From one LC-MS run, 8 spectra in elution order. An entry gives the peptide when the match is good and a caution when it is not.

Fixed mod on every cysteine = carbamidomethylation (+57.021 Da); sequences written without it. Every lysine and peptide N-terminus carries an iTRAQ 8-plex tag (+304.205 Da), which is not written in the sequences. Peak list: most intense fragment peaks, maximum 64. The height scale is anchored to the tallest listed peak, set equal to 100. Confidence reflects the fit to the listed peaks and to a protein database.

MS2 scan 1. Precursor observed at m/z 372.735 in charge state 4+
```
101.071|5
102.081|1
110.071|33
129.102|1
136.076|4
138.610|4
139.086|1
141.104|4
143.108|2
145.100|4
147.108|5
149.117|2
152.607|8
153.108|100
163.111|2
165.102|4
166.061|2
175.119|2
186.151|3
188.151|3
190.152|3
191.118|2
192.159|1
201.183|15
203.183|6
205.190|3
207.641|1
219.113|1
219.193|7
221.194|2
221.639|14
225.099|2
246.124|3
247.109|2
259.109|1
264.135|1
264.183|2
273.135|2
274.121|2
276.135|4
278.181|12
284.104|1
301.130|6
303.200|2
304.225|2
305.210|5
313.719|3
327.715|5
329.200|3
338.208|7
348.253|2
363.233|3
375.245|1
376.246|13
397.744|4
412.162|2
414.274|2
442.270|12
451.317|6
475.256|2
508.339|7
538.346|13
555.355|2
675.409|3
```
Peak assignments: 110.071 (Imm-H), 221.639 (b1 2+), 278.181 (b2 2+), 303.200 (y3 2+), 305.210 (intact tag), 327.715 (b3 2+), 363.233 (b4 2+), 397.744 (b5-H2O 2+), 414.274 (a1), 442.270 (b1), 451.317 (y1), 508.339 (y2), 555.355 (b2)
Sequences that fit:
1. HLVASAPGK, 99%

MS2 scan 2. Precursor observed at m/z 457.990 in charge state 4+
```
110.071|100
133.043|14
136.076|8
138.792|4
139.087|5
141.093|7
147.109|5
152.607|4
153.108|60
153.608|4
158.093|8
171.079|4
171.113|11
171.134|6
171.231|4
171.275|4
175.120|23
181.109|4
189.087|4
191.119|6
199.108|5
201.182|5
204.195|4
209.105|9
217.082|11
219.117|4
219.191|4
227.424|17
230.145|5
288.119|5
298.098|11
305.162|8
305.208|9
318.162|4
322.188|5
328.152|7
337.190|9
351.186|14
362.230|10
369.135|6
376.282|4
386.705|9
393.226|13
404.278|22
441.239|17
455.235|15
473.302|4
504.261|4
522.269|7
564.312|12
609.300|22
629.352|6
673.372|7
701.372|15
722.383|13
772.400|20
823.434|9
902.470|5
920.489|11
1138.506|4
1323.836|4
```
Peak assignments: 110.071 (Imm-H), 133.043 (Imm-C(cam)), 158.093 (y1-NH3), 171.113 (internal-PT-CO), 175.120 (y1), 181.109 (internal-HA-CO), 189.087 (internal-SE-CO), 199.108 (internal-PT), 209.105 (internal-HA), 217.082 (internal-SE), 288.119 (internal-SEA), 298.098 (internal-CH), 305.162 (y2-NH3), 322.188 (y2), 351.186 (b3 2+), 369.135 (internal-CHA), 376.282 (a1), 386.705 (b4 2+), 393.226 (y3), 404.278 (b1), 455.235 (b5 2+), 504.261 (y4-H2O), 522.269 (y4), 564.312 (b2), 609.300 (y5), 673.372 (a3), 701.372 (b3), 722.383 (y6), 772.400 (b4), 823.434 (y7), 902.470 (y8-H2O), 920.489 (y8)
Sequences that fit:
1. VCHAHPTLSEAFR, 99%

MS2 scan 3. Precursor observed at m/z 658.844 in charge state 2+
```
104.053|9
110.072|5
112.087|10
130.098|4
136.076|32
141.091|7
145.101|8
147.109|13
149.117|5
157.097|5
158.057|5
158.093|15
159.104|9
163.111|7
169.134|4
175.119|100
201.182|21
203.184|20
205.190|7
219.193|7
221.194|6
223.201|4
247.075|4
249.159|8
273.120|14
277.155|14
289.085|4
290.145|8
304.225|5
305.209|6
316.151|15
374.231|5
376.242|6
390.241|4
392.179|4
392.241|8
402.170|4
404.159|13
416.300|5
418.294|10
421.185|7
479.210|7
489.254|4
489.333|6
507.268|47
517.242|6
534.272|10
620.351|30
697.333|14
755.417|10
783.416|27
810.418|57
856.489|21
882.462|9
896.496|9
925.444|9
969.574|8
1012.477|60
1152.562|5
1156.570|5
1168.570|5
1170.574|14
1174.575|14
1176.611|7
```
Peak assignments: 104.053 (Imm-M), 112.087 (Imm-R-NH3), 136.076 (Imm-Y), 158.093 (y1-NH3), 175.119 (y1), 247.075 (internal-MD), 249.159 (internal-LY-CO), 273.120 (y2-NH3), 277.155 (internal-LY), 290.145 (y2), 305.209 (intact tag), 392.179 (internal-DLY), 392.241 (b1), 404.159 (y3-NH3), 421.185 (y3), 489.254 (b2-H2O), 507.268 (b2), 517.242 (y4-NH3), 534.272 (y4), 620.351 (b3), 697.333 (y5), 755.417 (a4), 783.416 (b4), 810.418 (y6), 896.496 (b5), 925.444 (y7)
Sequences that fit:
1. SDLYLMDR, 99%

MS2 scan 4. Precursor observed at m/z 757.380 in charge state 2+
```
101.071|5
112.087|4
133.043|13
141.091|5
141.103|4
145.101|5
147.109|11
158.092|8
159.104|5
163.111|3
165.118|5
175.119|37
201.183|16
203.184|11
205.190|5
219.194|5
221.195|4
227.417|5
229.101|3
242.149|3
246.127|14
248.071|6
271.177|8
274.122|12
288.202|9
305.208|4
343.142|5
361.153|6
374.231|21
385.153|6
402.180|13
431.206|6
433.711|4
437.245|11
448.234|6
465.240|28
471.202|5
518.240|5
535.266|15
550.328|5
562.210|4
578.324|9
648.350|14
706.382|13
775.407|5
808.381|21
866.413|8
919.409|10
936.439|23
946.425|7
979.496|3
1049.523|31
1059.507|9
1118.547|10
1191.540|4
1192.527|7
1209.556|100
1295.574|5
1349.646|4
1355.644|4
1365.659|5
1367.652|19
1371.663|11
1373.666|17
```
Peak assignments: 101.071 (Imm-Q), 112.087 (Imm-R-NH3), 133.043 (Imm-C(cam)), 158.092 (y1-NH3), 175.119 (y1), 242.149 (internal-LQ), 246.127 (internal-CL-CO), 248.071 (internal-SC), 271.177 (y2-NH3), 274.122 (internal-CL), 288.202 (y2), 343.142 (internal-CLS-H2O), 361.153 (internal-CLS), 402.180 (internal-LQC), 431.206 (y3-NH3), 437.245 (a1), 448.234 (y3), 465.240 (b1), 518.240 (y4-NH3), 535.266 (y4), 550.328 (a2), 578.324 (b2), 648.350 (y5), 706.382 (b3), 808.381 (y6), 866.413 (b4), 919.409 (y7-NH3), 936.439 (y7), 979.496 (b5), 1049.523 (y8)
Sequences that fit:
1. CLQCLSCIR, 99%

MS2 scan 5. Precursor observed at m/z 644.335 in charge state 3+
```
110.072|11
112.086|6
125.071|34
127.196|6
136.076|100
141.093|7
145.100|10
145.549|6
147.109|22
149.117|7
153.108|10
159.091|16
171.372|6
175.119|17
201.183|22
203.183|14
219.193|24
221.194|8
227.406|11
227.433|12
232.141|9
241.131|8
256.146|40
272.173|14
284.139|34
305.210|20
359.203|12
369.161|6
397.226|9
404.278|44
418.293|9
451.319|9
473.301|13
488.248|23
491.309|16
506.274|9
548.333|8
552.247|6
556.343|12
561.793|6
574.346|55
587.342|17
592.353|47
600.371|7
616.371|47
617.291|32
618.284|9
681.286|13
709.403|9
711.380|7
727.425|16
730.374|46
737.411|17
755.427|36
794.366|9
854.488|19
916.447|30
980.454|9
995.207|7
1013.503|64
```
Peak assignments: 112.086 (Imm-R-NH3), 136.076 (Imm-Y), 159.091 (Imm-W), 175.119 (y1), 305.210 (intact tag), 359.203 (y3-CH4SO), 404.278 (b1), 473.301 (b2-H2O), 488.248 (y4-CH4SO), 491.309 (b2), 552.247 (y4), 574.346 (b3-H2O), 592.353 (b3), 617.291 (y5-CH4SO), 681.286 (y5), 727.425 (a4), 730.374 (y6-CH4SO), 737.411 (b4-H2O), 755.427 (b4), 794.366 (y6), 854.488 (b5), 916.447 (y7-CH4SO), 980.454 (y7), 1013.503 (y8-CH4SO)
Sequences that fit:
1. VSTYVPWIEETM[+15.9949]R, 99%

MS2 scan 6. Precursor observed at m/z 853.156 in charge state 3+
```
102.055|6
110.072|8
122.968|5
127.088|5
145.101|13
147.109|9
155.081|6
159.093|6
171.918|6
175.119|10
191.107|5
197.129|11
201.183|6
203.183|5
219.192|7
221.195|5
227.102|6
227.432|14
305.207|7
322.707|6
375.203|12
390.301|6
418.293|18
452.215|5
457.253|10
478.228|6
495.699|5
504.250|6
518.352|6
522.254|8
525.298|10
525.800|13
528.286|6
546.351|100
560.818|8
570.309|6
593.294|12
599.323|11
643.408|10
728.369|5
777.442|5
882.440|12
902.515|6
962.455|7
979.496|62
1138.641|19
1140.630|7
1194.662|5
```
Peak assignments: 102.055 (Imm-E), 127.088 (internal-PG-CO), 155.081 (internal-PG), 175.119 (y1), 227.102 (internal-PE), 390.301 (a1), 418.293 (b1), 452.215 (internal-PGPEA), 457.253 (y5), 518.352 (a2), 522.254 (internal-PPPTE), 528.286 (y6), 546.351 (b2), 593.294 (internal-PPPTEA), 599.323 (y7), 643.408 (b3), 728.369 (y8), 882.440 (y10), 962.455 (y11-NH3), 979.496 (y11), 1138.641 (b8)
Sequences that fit:
1. IQPPPTEALLTLPGPEAAGPAGR, 90%

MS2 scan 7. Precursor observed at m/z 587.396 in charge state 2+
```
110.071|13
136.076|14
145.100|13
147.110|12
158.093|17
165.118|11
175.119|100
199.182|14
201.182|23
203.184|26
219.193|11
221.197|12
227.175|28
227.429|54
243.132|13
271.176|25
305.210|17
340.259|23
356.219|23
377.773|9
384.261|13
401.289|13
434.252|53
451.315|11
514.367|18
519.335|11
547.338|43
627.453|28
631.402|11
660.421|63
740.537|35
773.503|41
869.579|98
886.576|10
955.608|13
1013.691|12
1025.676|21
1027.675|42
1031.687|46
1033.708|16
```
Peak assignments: 158.093 (y1-NH3), 175.119 (y1), 227.175 (internal-LL), 271.176 (y2-NH3), 305.210 (intact tag), 340.259 (internal-LLL), 384.261 (y3-NH3), 401.289 (y3), 434.252 (b1), 514.367 (y4), 519.335 (a2), 547.338 (b2), 627.453 (y5), 660.421 (b3), 740.537 (y6), 773.503 (b4), 886.576 (b5)
Sequences that fit:
1. ELLLLIR, 80%
2. EILILLR, 15%
The I/L forms fit the peaks equally well.

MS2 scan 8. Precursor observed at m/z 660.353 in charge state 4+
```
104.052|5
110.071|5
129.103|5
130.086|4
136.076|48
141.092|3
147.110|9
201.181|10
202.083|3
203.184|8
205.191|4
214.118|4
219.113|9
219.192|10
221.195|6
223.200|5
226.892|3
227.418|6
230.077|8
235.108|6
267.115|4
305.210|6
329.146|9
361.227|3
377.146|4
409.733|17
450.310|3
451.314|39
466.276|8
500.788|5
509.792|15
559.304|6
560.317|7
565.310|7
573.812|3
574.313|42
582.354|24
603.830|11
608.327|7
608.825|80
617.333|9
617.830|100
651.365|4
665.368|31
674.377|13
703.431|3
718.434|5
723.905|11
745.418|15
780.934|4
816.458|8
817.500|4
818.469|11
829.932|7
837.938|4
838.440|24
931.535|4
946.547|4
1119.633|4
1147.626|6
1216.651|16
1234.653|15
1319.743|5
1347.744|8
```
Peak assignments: 104.052 (Imm-M), 136.076 (Imm-Y), 202.083 (internal-ND-CO), 214.118 (internal-VN), 219.113 (internal-FA), 230.077 (internal-ND), 235.108 (internal-AY), 305.210 (intact tag), 329.146 (internal-VND), 377.146 (internal-NDF), 409.733 (b4 2+), 451.314 (y1), 466.276 (b5 2+), 500.788 (b6-H2O 2+), 509.792 (b6 2+), 565.310 (b7-H2O 2+), 574.313 (b7 2+), 582.354 (y2), 608.825 (b8-H2O 2+), 617.830 (b8 2+), 665.368 (b9-H2O 2+), 674.377 (b9 2+), 703.431 (b3), 723.905 (b10 2+), 745.418 (y3), 780.934 (b11 2+), 816.458 (y4), 818.469 (b4), 829.932 (b12-NH3 2+), 838.440 (b12 2+), 931.535 (b5), 1119.633 (a7), 1147.626 (b7), 1216.651 (b8-H2O), 1234.653 (b8), 1319.743 (a9), 1347.744 (b9)
Sequences that fit:
1. RLEDLSESIVNDFAYMK, 99%

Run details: The sample analysed here came from Capra hircus. Sample conditions: strain: Anhui white goat; material: ovary; itraq mix: prepubertal and pubertal ovaries. Proteolysis was carried out with trypsin. What were the spectra measured on? Q Exactive HF.